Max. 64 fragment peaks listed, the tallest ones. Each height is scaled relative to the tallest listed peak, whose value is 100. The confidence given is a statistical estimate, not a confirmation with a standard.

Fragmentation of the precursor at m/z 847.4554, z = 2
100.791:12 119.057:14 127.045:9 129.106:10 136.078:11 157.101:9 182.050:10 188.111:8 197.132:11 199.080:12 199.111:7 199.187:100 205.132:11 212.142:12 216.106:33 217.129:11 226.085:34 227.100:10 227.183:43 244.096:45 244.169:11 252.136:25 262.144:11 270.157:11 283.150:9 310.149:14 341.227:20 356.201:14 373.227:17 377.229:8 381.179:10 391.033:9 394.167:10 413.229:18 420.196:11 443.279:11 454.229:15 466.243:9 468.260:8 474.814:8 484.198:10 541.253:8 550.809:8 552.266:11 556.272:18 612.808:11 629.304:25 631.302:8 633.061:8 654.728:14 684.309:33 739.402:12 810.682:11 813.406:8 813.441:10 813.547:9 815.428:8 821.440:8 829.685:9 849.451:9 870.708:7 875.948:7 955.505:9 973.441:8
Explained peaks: 262.14 -> y2+ +DK, 466.24 -> y4+ +GF, 629.30 -> y5+ +Y, 813.41 -> y7+ +LA, 955.51 -> y9+ +AA, 612.81 -> y12++ +PTA, 227.18 -> b2+ +II, 341.23 -> b3+ +N, 739.40 -> b7+, 129.11 -> y1-H2O+, 199.19 -> a2+, 136.08 -> imm(Y)
Proposed sequence: IINEPTAAALAYGFDK
Assignment confidence: very strong, 99%
Other possibilities: none
PTMs: none
Molecular formula: C78H120N18O24
Monoisotopic mass: 1692.8723 Da
Precursor mass error: +14.1 ppm
Bond coverage: 8 of 15

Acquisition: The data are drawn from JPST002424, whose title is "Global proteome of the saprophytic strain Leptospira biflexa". Leptospira biflexa cell proteins separated by SDS-PAGE; lanes cut into sections, in-gel digested, analysed by LC-MS/MS on a Q Exactive. Experimental condition: organism: Leptospira biflexa; strain: serovar Patoc strain Patoc 1 (Paris); fraction: gel section 9. Proteins were cut into peptides with trypsin. The measurements were made on Q Exactive.